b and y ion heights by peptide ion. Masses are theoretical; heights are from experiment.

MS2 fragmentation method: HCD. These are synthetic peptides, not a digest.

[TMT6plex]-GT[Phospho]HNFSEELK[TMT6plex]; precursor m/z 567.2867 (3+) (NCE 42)
287.192 10 <b1>
303.136 22 <b3++>
360.157 42 <b4++>
376.276 100 <y1>
433.692 5 <b5++>
468.206 11 <b2>
477.208 2 <b6++>
489.360 55 <y2>
605.265 3 <b3>
618.402 31 <y3>
719.307 3 <b4>
747.445 18 <y4>
834.477 24 <y5>
981.545 4 <y6>

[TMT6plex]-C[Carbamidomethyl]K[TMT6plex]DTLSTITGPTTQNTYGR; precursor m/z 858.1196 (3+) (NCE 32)
175.119 9 <y1>
232.140 7 <y2>
395.204 8 <y3>
431.746 80 <b3++>
482.270 19 <b4++>
496.251 7 <y4>
519.254 16 <y9++>
538.812 39 <b5++>
547.765 6 <y10++>
582.328 47 <b6++>
598.289 5 <y11++>
610.294 7 <y5>
632.852 100 <b7++>
689.394 74 <b8++>
738.353 10 <y6>
739.918 62 <b9++>
768.429 40 <b10++>
839.401 15 <y7>
867.479 4 <b12++>
940.448 6 <y8>
1037.501 32 <y9>
1094.522 46 <y10>
1163.649 4 <b6>
1195.570 50 <y11>
1264.697 6 <b7>
1308.654 7 <y12>
1377.781 4 <b8>
1409.702 6 <y13>

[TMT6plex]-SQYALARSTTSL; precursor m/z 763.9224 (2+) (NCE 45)
132.102 11 <y1>
219.134 15 <y2>
317.202 48 <b1>
445.261 63 <b2>
510.295 5 <b7++>
608.324 69 <b3>
664.362 5 <y6>
679.361 100 <b4>
698.375 2 <b11++>
735.400 7 <y7>
792.445 39 <b5>
848.484 3 <y8>
863.482 15 <b6>
919.521 6 <y9>
1082.584 5 <y10>
1210.643 2 <y11>

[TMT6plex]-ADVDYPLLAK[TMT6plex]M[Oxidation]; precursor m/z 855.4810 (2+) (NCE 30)
301.207 17 <b1>
416.234 49 <b2>
515.303 14 <b3>
523.311 7 <y2>
594.348 10 <y3>
630.330 100 <b4>
707.432 4 <y4>
772.958 27 <b10++>
793.393 33 <b5>
917.569 15 <y6>
1003.530 7 <b7>
1080.632 14 <y7>
1116.614 9 <b8>
1187.651 4 <b9>
1195.659 3 <y8>
1294.728 3 <y9>

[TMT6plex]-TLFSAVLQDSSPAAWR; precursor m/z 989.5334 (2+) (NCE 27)
175.119 15 <y1>
331.218 24 <b1>
361.198 7 <y2>
432.235 5 <y3>
444.302 29 <b2>
591.370 31 <b3>
600.325 19 <y5>
678.402 16 <b4>
687.357 8 <y6>
749.440 27 <b5>
774.389 100 <y7>
848.508 38 <b6>
889.416 18 <y8>
961.592 33 <b7>
1017.475 24 <y9>
1089.651 10 <b8>
1130.559 30 <y10>
1204.677 50 <b9>
1229.627 13 <y11>
1300.664 8 <y12>
1378.742 9 <b11>
1387.696 17 <y13>
1534.765 12 <y14>
1647.849 4 <y15>

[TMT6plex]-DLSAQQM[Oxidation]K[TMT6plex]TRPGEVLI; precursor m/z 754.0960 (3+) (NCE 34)
132.102 17 <y1>
245.186 33 <y2>
345.197 100 <b1>
458.281 33 <b2>
545.313 50 <b3>
616.350 42 <b4>
621.393 25 <y9++>
627.371 25 <y6>
739.408 8 <b9++>
744.409 42 <b5>
783.472 25 <y7>
872.468 8 <b6>
884.520 17 <y8>
958.545 8 <y15++>
959.017 17 <b13++>

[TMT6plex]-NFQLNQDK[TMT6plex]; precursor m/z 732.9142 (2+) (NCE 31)
344.213 5 <b1>
376.276 12 <y1>
491.282 4 <b2>
619.340 6 <b3>
732.424 47 <b4>
733.404 100 <y4>
846.467 5 <b5>
974.526 3 <b6>
1089.553 9 <b7>
1121.615 3 <y7>

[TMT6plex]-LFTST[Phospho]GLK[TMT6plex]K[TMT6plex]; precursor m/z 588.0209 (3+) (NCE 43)
343.254 100 <b1>
367.270 11 <y2++>
376.276 76 <y1>
423.812 9 <y3++>
452.323 55 <y4++>
490.323 50 <b2>
591.370 38 <b3>
678.402 9 <b4>
733.534 5 <y2>
903.639 6 <y4>

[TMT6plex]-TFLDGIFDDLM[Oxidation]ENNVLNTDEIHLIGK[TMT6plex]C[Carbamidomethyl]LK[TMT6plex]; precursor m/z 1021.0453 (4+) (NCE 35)
331.218 9 <b1>
376.276 22 <y1>
476.304 4 <y8+++>
478.286 12 <b2>
489.360 7 <y2>
503.828 2 <y4++>
532.339 19 <y5++>
588.881 16 <y6++>
591.370 16 <b3>
645.423 17 <y7++>
649.390 12 <y3>
667.052 2 <y13+++>
704.747 4 <y14+++>
706.397 50 <b4>
713.952 46 <y8++>
763.419 49 <b5>
770.494 13 <y9++>
835.015 21 <y10++>
876.503 100 <b6>
892.529 18 <y11++>
943.053 26 <y12++>
1000.074 48 <y13++>
1023.571 24 <b7>
1056.616 76 <y14++>
1063.670 44 <y5>
1106.150 17 <y15++>
1138.598 26 <b8>
1163.172 13 <y16++>
1176.754 26 <y6>
1220.193 10 <y17++>
1253.625 74 <b9>
1284.715 7 <y18++>
1289.838 17 <y7>
1366.709 31 <b10>
1426.897 13 <y8>
1513.745 8 <b11>
1539.981 3 <y9>

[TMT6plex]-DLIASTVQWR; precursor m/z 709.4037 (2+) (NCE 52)
175.119 30 <y1>
345.197 100 <b1>
361.198 7 <y2>
458.281 60 <b2>
489.257 2 <y3>
571.365 31 <b3>
588.325 2 <y4>
642.402 18 <b4>
729.434 8 <b5>
847.442 1 <y7>

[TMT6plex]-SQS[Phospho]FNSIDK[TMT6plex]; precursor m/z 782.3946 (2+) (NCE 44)
317.202 49 <b1>
376.276 100 <y1>
445.261 30 <b2>
491.303 28 <y2>
604.387 8 <y3>
691.419 12 <y4>
805.462 11 <y5>
952.530 4 <y6>